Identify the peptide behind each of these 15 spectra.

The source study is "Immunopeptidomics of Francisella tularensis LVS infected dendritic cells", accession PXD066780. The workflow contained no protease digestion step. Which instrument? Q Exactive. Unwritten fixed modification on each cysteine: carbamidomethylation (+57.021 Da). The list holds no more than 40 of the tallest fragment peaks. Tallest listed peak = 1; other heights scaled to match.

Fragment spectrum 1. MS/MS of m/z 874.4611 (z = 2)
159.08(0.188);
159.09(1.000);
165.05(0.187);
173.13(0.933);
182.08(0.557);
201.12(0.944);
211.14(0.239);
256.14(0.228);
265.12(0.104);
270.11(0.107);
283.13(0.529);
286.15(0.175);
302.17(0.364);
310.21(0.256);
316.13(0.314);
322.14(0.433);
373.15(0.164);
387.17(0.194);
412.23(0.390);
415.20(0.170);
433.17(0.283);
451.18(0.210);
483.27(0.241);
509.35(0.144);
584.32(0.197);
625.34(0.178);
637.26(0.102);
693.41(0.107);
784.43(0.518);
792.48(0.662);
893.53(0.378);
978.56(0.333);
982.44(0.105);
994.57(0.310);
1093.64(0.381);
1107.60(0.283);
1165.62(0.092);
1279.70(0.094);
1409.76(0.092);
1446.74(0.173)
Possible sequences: {"TVTPWKAPIVWEGTY": "99%"}
Precursor mass error: +5.5 ppm | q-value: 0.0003 | Order not fixed by the main ion series: T1-V2, P4-A7, P8-I9, W11-G13
Fragment annotation: 159.08 is int. GT | 159.09 is W immonium | 173.13 is a2 | 182.08 is y1 | 201.12 is b2 | 211.14 is int. PI | 265.12 is y2-H2O | 283.13 is y2 | 286.15 is int. VW | 302.17 is b3 | 310.21 is int. PIV | 316.13 is int. WE | 322.14 is y3-H2O | 373.15 is int. WEG | 412.23 is int. PWK | 415.20 is int. VWE | 451.18 is y4-H2O | 483.27 is int. PWKA | 625.34 is int. PIVWE | 637.26 is y5-H2O | 693.41 is int. PWKAPI | 784.43 is b7 | 994.57 is b9 | 1093.64 is b10 | 1446.74 is y12

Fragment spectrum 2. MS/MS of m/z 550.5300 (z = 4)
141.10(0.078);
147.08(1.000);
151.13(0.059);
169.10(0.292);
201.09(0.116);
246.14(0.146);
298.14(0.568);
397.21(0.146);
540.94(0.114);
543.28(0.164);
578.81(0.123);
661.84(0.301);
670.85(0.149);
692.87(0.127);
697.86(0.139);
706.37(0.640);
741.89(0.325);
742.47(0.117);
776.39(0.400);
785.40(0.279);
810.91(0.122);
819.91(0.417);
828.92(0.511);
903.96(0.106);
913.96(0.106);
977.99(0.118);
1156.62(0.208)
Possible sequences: {"KSEEGKQRAAAPSAASSPAEVQ": "90%"}
Precursor mass error: -0.8 ppm | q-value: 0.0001 | Order not fixed by the main ion series: K1-A11, P12-S13, P18-E20
Fragment annotation: 141.10 is int. AP-CO | 147.08 is y1 | 169.10 is int. AP | 201.09 is int. AE | 246.14 is y2 | 298.14 is int. PAE | 397.21 is int. PAEV | 543.28 is y5 | 578.81 is b11++ | 661.84 is b13-H2O++ | 670.85 is b13++ | 706.37 is b14++ | 741.89 is b15++ | 776.39 is b16-H2O++ | 785.40 is b16++ | 819.91 is b17-H2O++ | 828.92 is b17++ | 903.96 is b19-H2O++ | 1156.62 is b11

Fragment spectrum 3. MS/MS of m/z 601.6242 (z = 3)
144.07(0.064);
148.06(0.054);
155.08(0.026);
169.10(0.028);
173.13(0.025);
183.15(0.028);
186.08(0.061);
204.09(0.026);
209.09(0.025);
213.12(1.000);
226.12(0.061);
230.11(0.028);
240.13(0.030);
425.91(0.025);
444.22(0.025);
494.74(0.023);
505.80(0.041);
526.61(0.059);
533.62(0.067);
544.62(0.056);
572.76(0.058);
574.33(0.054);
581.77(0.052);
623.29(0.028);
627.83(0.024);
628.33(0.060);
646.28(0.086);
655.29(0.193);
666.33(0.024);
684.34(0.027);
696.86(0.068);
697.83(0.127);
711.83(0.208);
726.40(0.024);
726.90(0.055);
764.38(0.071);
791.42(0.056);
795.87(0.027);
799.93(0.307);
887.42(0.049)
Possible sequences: {"KQCAVYHTSSM(ox)LPAPP": "90%"}
Precursor mass error: +0.9 ppm | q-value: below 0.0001 | Order not fixed by the main ion series: K1-H7, P13-A14
Fragment annotation: 169.10 is int. PA | 213.12 is y2 | 240.13 is b2-NH3 | 444.22 is b7++ | 494.74 is b8++ | 572.76 is b10-H2O++ | 581.77 is b10++ | 646.28 is b11-H2O++ | 655.29 is b11++ | 711.83 is b12++ | 795.87 is b14++ | 887.42 is b7

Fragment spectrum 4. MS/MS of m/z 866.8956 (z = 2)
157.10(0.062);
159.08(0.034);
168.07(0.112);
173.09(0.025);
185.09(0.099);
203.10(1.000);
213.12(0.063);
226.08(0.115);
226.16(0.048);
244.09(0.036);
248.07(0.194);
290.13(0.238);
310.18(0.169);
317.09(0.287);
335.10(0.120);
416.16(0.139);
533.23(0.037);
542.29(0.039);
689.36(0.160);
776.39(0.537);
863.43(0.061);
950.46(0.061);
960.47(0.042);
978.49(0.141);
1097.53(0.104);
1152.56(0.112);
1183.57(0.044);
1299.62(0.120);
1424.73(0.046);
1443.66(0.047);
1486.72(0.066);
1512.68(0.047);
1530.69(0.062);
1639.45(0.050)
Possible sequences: {"SCSVFSSPKTTGGFSPS": "90%"}
Precursor mass error: -0.4 ppm | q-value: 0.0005 | Order not fixed by the main ion series: S1-C2, P8-F14, P16-S17
Fragment annotation: 159.08 is int. TG | 185.09 is y2-H2O | 203.10 is y2 | 226.16 is int. PK | 248.07 is b2 | 290.13 is y3 | 317.09 is b3-H2O | 335.10 is b3 | 416.16 is b4-H2O | 533.23 is y6-H2O | 542.29 is int. PKTTGG | 863.43 is y9-H2O | 960.47 is y10-H2O | 978.49 is y10 | 1152.56 is y12 | 1299.62 is y13 | 1443.66 is b14 | 1512.68 is b15-H2O | 1530.69 is b15

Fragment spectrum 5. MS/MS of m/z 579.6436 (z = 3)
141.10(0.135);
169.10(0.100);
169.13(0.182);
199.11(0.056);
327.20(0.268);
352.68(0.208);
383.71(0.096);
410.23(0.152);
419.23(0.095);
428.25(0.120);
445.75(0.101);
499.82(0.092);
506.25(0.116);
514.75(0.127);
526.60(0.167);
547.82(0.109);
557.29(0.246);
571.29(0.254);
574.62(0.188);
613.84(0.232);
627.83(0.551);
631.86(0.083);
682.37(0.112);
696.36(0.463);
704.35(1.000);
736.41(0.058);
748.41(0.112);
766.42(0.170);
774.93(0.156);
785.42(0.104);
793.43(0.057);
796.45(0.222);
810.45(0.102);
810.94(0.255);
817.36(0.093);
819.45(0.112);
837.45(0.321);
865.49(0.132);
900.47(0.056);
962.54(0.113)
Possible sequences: {"APGSPRAVTPVPTKTEE": "90%"}
Precursor mass error: -0.9 ppm | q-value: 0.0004 | Order not fixed by the main ion series: A1-P2, G3-V8, P10-V11, P12-T13, K14-E17
Fragment annotation: 141.10 is a2 | 169.10 is b2 | 327.20 is int. PTK | 352.68 is y6++ | 410.23 is b9-H2O++ | 419.23 is b9++ | 428.25 is int. PTKT | 506.25 is y4 | 557.29 is int. PTKTE | 704.35 is y6 | 736.41 is b8 | 819.45 is b9-H2O | 837.45 is b9 | 900.47 is y8

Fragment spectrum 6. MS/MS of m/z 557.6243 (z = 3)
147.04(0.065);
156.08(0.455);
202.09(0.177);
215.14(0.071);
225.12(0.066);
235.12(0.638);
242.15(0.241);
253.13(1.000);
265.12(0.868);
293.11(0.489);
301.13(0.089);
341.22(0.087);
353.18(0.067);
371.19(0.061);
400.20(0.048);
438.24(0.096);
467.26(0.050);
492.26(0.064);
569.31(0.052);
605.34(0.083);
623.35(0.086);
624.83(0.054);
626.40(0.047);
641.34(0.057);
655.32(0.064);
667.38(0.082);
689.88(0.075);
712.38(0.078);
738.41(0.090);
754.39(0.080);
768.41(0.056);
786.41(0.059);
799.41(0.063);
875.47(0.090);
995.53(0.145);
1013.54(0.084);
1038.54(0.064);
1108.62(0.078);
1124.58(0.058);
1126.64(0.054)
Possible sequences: {"YELQVYHASITLPH": "99%"}
Precursor mass error: +2.8 ppm | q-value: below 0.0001 | Order not fixed by the main ion series: Y1-E2, L3-Q4, S9-I10, T11-L12
Fragment annotation: 156.08 is y1 | 215.14 is int. IT | 235.12 is y2-H2O | 242.15 is int. LQ | 253.13 is y2 | 265.12 is a2 | 293.11 is b2 | 301.13 is int. YH | 341.22 is int. LQV | 353.18 is int. ELQ-H2O | 371.19 is int. ELQ | 400.20 is int. VYH | 438.24 is y8++ | 467.26 is y4 | 569.31 is y10++ | 624.83 is y11-NH3++ | 667.38 is y6 | 689.88 is y12++ | 738.41 is y7 | 875.47 is y8 | 1038.54 is y9

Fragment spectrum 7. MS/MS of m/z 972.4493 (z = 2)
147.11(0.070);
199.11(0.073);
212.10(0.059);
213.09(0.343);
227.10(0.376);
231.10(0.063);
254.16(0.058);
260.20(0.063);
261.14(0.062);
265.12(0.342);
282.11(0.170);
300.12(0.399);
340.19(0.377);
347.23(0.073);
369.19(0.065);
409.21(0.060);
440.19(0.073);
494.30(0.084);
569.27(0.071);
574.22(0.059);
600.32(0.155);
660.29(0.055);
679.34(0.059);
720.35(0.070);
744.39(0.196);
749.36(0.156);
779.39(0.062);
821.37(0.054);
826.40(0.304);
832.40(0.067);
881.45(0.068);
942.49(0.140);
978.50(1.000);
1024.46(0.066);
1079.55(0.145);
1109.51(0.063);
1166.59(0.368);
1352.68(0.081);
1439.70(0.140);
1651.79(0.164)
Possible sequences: {"EYPDSWSTPHSYFSLK": "99%"}
Precursor mass error: +5.3 ppm | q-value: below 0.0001 | Order not fixed by the main ion series: E1-Y2, P3-D4, S5-W6, S11-Y12
Fragment annotation: 147.11 is y1 | 199.11 is int. TP | 213.09 is int. PD | 260.20 is y2 | 265.12 is a2 | 282.11 is int. PDS-H2O | 300.12 is int. PDS | 347.23 is y3 | 494.30 is y4 | 574.22 is b5-H2O | 720.35 is y12++ | 744.39 is y6 | 826.40 is y14++ | 881.45 is y7 | 978.50 is y8 | 1079.55 is y9 | 1166.59 is y10 | 1439.70 is y12 | 1651.79 is y14

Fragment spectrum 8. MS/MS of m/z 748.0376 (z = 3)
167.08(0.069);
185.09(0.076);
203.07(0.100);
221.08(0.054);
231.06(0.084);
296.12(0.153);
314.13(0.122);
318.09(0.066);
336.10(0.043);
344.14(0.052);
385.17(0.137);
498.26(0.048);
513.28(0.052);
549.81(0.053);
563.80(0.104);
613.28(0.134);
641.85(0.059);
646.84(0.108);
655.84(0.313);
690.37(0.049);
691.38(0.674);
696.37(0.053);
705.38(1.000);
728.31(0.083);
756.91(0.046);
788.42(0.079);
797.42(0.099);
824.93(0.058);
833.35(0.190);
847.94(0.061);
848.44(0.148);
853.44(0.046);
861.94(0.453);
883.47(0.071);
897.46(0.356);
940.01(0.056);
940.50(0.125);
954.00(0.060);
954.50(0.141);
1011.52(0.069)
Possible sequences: {"RAPETRSQVTPSVPSEALDDS": "90%"}
Precursor mass error: +1.6 ppm | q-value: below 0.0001 | Order not fixed by the main ion series: R1-V9, P11-S12, P14-S15, D20-S21
Fragment annotation: 167.08 is int. PS-H2O | 185.09 is int. PS | 203.07 is y2-H2O | 221.08 is y2 | 231.06 is int. DD | 296.12 is int. PSE-H2O | 314.13 is int. PSE | 318.09 is y3-H2O | 336.10 is y3 | 344.14 is int. LDD | 385.17 is int. PSEA | 498.26 is int. PSEAL | 513.28 is b9++ | 563.80 is b10++ | 613.28 is int. PSEALD | 646.84 is b12-H2O++ | 655.84 is b12++ | 696.37 is b13-H2O++ | 705.38 is b13++ | 788.42 is b15-H2O++ | 797.42 is b15++ | 833.35 is y8 | 853.44 is b16-NH3++ | 861.94 is b16++ | 897.46 is b17++ | 954.00 is b18++ | 1011.52 is b19++

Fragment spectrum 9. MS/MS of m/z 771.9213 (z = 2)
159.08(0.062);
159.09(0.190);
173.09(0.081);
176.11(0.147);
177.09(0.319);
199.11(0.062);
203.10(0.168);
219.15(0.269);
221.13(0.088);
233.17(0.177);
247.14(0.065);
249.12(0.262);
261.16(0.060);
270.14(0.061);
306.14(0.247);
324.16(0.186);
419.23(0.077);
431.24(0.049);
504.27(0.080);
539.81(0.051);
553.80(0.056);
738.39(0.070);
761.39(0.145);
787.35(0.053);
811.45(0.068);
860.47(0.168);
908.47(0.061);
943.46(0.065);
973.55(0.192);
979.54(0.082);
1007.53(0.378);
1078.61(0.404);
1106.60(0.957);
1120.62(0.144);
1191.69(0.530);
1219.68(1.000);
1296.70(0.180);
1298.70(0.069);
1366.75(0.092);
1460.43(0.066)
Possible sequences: {"VFSTFRTPAVLFTG": "90%"}
Precursor mass error: +2.5 ppm | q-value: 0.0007 | Order not fixed by the main ion series: V1-F2, S3-R6, T7-A9, T13-G14
Fragment annotation: 159.08 is y2-H2O | 177.09 is y2 | 199.11 is int. TP | 219.15 is a2 | 221.13 is int. TF-CO | 233.17 is int. LF-CO | 247.14 is b2 | 249.12 is int. TF | 261.16 is int. LF | 270.14 is int. TPA | 306.14 is y3-H2O | 324.16 is y3 | 419.23 is y4-H2O | 504.27 is b9++ | 553.80 is b10++ | 738.39 is b6 | 979.54 is a9 | 1007.53 is b9 | 1078.61 is a10 | 1106.60 is b10 | 1191.69 is a11 | 1219.68 is b11 | 1296.70 is y12 | 1366.75 is b12

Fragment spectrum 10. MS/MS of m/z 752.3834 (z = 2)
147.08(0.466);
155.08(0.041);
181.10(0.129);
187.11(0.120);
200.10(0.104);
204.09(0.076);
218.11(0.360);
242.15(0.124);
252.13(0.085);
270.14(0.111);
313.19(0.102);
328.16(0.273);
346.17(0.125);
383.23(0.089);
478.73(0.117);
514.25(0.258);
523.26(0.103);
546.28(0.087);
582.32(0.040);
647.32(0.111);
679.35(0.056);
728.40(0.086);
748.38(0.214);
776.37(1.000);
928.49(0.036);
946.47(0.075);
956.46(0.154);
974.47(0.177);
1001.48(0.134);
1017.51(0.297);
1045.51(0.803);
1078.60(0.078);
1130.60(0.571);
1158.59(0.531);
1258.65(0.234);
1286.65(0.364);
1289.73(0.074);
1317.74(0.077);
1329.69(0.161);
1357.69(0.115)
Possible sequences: {"RQNFTEPTAIQAQ": "99%"}
Precursor mass error: +3.0 ppm | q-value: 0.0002 | Order not fixed by the main ion series: R1-F4, P7-T8
Fragment annotation: 147.08 is y1 | 200.10 is y2-H2O | 218.11 is y2 | 242.15 is int. IQ | 252.13 is int. PTA-H2O | 270.14 is int. PTA | 313.19 is int. AIQ | 328.16 is y3-H2O | 346.17 is y3 | 383.23 is int. PTAI | 478.73 is b8-H2O++ | 514.25 is b9-H2O++ | 523.26 is b9++ | 546.28 is b4 | 582.32 is int. PTAIQA | 647.32 is b5 | 679.35 is b12++ | 728.40 is y7 | 748.38 is a6 | 776.37 is b6 | 946.47 is a8 | 956.46 is b8-H2O | 974.47 is b8 | 1017.51 is a9 | 1045.51 is b9 | 1130.60 is a10 | 1158.59 is b10 | 1258.65 is a11 | 1286.65 is b11 | 1329.69 is a12 | 1357.69 is b12

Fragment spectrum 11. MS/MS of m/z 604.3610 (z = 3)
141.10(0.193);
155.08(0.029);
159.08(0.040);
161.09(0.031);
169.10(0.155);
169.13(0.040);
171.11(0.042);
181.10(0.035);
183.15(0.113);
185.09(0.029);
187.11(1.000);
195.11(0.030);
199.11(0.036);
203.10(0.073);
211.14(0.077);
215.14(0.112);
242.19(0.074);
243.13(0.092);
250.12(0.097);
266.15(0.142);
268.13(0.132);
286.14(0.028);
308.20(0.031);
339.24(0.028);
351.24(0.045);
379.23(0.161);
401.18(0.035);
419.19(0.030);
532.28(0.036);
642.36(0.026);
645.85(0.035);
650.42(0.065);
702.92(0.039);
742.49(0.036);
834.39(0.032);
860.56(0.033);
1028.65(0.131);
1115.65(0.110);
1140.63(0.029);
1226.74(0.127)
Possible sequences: {"APPLPIKTPIPTPSTLPA": "90%"}
Precursor mass error: +0.4 ppm | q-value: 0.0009 | Order not fixed by the main ion series: A1-P2, P5-I10, P11-T12, P13-L16, P17-A18
Fragment annotation: 141.10 is a2 | 169.10 is b2 | 171.11 is int. TP-CO | 181.10 is int. TP-H2O | 183.15 is int. PL-CO | 185.09 is int. PS | 187.11 is y2 | 195.11 is int. PP | 199.11 is int. TP | 211.14 is int. PL | 215.14 is int. TL | 242.19 is int. IK | 266.15 is b3 | 268.13 is int. TPS-H2O | 286.14 is int. TPS | 308.20 is int. PPL | 339.24 is int. PIK | 351.24 is a4 | 379.23 is b4 | 650.42 is int. PLPIKT | 1028.65 is b10 | 1226.74 is b12

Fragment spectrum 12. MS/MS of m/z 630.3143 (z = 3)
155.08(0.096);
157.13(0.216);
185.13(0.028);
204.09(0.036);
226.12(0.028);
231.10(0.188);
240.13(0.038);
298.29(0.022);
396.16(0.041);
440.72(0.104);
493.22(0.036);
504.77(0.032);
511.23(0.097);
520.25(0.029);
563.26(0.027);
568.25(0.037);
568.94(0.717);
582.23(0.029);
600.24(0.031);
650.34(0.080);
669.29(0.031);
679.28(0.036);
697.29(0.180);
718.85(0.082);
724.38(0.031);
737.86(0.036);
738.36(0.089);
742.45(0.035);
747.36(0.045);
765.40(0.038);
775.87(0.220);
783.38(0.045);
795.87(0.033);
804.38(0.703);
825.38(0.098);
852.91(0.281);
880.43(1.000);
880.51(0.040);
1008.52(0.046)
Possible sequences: {"ALPGGGGGGAGEKPGNRPQPD": "90%"}
Precursor mass error: +1.2 ppm | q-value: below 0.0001 | Order not fixed by the main ion series: A1-L2, G7-E12, G15-Q19, P20-D21
Fragment annotation: 155.08 is int. PG | 157.13 is a2 | 185.13 is b2 | 226.12 is int. PQ | 231.10 is y2 | 440.72 is y8++ | 504.77 is y9++ | 568.94 is y19+++ | 650.34 is int. PGNRPQ | 718.85 is y15++ | 747.36 is y16++ | 775.87 is y17++ | 783.38 is y7 | 795.87 is y18-NH3++ | 804.38 is y18++ | 852.91 is y19++ | 880.43 is y8 | 1008.52 is y9

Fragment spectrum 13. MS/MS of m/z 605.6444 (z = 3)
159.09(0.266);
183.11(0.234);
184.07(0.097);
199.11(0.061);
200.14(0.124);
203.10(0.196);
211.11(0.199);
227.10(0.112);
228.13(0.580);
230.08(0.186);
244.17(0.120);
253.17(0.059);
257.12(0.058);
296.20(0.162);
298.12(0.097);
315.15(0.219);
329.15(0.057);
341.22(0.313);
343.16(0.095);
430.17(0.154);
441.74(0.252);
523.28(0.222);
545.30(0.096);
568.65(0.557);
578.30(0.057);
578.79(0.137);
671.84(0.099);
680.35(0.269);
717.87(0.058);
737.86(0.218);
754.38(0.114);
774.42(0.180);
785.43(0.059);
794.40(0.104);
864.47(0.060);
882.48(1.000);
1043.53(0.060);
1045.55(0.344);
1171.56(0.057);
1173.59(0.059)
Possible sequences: {"LNLDWQYPGSRGSPPK": "99%"}
Precursor mass error: +0.1 ppm | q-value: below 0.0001 | Order not fixed by the main ion series: L1-N2, W5-Q6, G9-S13, P15-K16
Fragment annotation: 159.09 is W immonium | 200.14 is a2 | 211.11 is b2-NH3 | 228.13 is b2 | 244.17 is y2 | 315.15 is int. WQ | 341.22 is b3 | 343.16 is int. NLD | 430.17 is int. DWQ | 441.74 is y9++ | 523.28 is y10++ | 578.30 is y11-H2O++ | 578.79 is y11-NH3++ | 671.84 is y12-NH3++ | 680.35 is y12++ | 737.86 is b13++ | 785.43 is y8 | 794.40 is y14++ | 864.47 is y9-H2O | 882.48 is y9 | 1045.55 is y10

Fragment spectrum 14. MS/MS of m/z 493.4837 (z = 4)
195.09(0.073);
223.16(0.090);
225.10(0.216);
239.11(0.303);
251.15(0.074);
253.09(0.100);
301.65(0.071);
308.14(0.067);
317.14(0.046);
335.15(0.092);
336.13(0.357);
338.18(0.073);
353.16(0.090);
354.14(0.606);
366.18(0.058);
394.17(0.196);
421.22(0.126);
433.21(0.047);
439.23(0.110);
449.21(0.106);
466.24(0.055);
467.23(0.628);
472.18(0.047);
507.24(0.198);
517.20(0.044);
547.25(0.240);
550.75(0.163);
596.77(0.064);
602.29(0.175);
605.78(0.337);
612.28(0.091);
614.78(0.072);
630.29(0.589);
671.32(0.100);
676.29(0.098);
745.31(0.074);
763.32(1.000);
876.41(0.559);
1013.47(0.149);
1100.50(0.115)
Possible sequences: {"THDLYIQSHISENREE": "99%"}
Precursor mass error: -3.7 ppm | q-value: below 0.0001 | Order not fixed by the main ion series: T1-H2, R14-E16
Fragment annotation: 223.16 is int. HI-CO | 225.10 is int. SH | 239.11 is b2 | 251.15 is int. HI | 253.09 is int. HD | 335.15 is int. QSH-H2O | 336.13 is b3-H2O | 338.18 is int. SHI | 353.16 is int. QSH | 354.14 is b3 | 366.18 is int. HDL | 433.21 is y3 | 439.23 is a4 | 449.21 is b4-H2O | 466.24 is int. IQSH | 467.23 is b4 | 507.24 is y8++ | 547.25 is y4 | 550.75 is y9++ | 602.29 is a5 | 605.78 is y10-H2O++ | 612.28 is b5-H2O | 614.78 is y10++ | 630.29 is b5 | 671.32 is y11++ | 676.29 is y5 | 745.31 is y6-H2O | 763.32 is y6 | 876.41 is y7 | 1013.47 is y8 | 1100.50 is y9

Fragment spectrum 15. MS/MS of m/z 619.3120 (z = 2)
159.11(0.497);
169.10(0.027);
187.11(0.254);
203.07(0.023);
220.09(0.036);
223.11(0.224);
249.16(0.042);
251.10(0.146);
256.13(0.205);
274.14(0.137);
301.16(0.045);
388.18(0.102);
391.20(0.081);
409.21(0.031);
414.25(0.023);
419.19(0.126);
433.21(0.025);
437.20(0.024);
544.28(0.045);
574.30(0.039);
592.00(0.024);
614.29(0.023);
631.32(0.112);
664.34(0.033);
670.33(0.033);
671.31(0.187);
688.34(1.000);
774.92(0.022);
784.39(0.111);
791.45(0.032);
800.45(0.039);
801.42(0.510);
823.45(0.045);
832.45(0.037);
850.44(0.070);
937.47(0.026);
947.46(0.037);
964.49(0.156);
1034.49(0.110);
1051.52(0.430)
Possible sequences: {"SVSYIGSRPASN": "99%"}
Precursor mass error: -0.3 ppm | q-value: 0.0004 | Order not fixed by the main ion series: S1-V2, P9-A10, S11-N12
Fragment annotation: 159.11 is a2 | 169.10 is b2-H2O | 187.11 is b2 | 203.07 is y2-NH3 | 220.09 is y2 | 223.11 is int. SY-CO | 251.10 is int. SY | 256.13 is b3-H2O | 274.14 is b3 | 301.16 is int. GSR | 388.18 is y4 | 409.21 is a4 | 414.25 is int. IGSR | 419.19 is b4-H2O | 437.20 is b4 | 544.28 is y5 | 614.29 is y6-NH3 | 631.32 is y6 | 670.33 is y7-H2O | 671.31 is y7-NH3 | 688.34 is y7 | 784.39 is y8-NH3 | 801.42 is y8 | 850.44 is b8 | 947.46 is y9-NH3 | 964.49 is y9 | 1034.49 is y10-NH3 | 1051.52 is y10